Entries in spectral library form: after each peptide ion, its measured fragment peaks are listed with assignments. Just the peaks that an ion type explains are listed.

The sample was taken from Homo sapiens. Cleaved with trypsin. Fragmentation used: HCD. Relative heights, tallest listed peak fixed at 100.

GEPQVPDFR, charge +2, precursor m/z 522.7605
[84.045,19] Imm-E-H2O
[101.072,12] Imm-Q
[102.056,15] Imm-E
[120.081,69] Imm-F
[159.077,23] a_2
[175.120,54] y_1
[187.072,12] b_2
[256.130,12] a_3
[322.188,100] y_2
[325.188,34] int PQV
[429.727,23] y_7++
[534.268,44] y_4
[537.270,10] int PQVPD
[633.337,33] y_5
[761.401,16] y_6
[858.449,14] y_7
Conf.: very high, 99%

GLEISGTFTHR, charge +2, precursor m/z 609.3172
[84.045,15] Imm-E-H2O
[86.097,100] Imm-L/I
[102.056,25] Imm-E
[110.072,21] Imm-H
[120.081,22] Imm-F
[143.118,85] a_2
[158.093,95] y_1-NH3
[171.113,88] b_2
[175.120,31] y_1
[201.124,14] int IS
[258.146,21] int ISG
[300.157,49] b_3
[387.188,14] int EISG
[413.228,12] y_3
[500.273,8] b_5
[515.259,13] y_9-H2O++
[560.297,10] y_4
[661.344,8] y_5
[718.366,38] y_6
[918.482,29] y_8
Conf.: very high, 99%

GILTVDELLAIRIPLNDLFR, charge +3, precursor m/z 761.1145
[171.113,27] b_2
[173.129,11] int TV-CO
[175.119,14] y_1
[187.145,11] int LT-CO
[197.129,9] int LT-H2O
[201.123,8] int TV
[215.139,16] int LT
[245.077,6] int DE
[284.197,14] b_3
[305.163,4] y_2-NH3
[358.161,6] int DEL
[367.236,13] b_4-H2O
[385.246,8] b_4
[435.272,30] y_3
[466.307,5] b_5-H2O
[572.336,7] y_9++
[628.877,9] y_10++
[664.400,22] y_11++
[710.368,4] b_7-H2O
[720.940,23] y_12++
[755.445,6] prec-NH3+++
[777.483,23] y_13++
[833.494,4] y_14-NH3++
[842.004,42] y_14++
[874.476,23] y_7
[890.999,4] y_15-NH3++
[899.516,90] y_15++
[949.053,67] y_16++
[987.569,8] y_8
[999.575,100] y_17++
[1047.112,7] y_18-H2O++
[1056.117,44] y_18++
[1126.640,4] y_9-NH3
[1310.757,6] y_11-NH3
Conf.: very high, 99%

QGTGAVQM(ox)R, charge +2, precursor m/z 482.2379
[72.082,55] Imm-V
[74.061,68] Imm-T
[84.045,67] Imm-Q-NH3
[101.072,100] a_1
[112.088,25] Imm-R-NH3
[168.077,25] b_2-H2O
[175.120,54] y_1
[186.089,16] b_2
[327.131,48] b_4-NH3
[386.215,37] y_3-CH4SO
[398.168,19] b_5-NH3
[450.215,37] y_3
[473.235,49] prec-H2O++
[473.731,27] prec-NH3++
[485.286,36] y_4-CH4SO
[549.283,32] y_4
[556.322,17] y_5-CH4SO
[714.389,17] y_7-CH4SO
Conf.: very high, 99%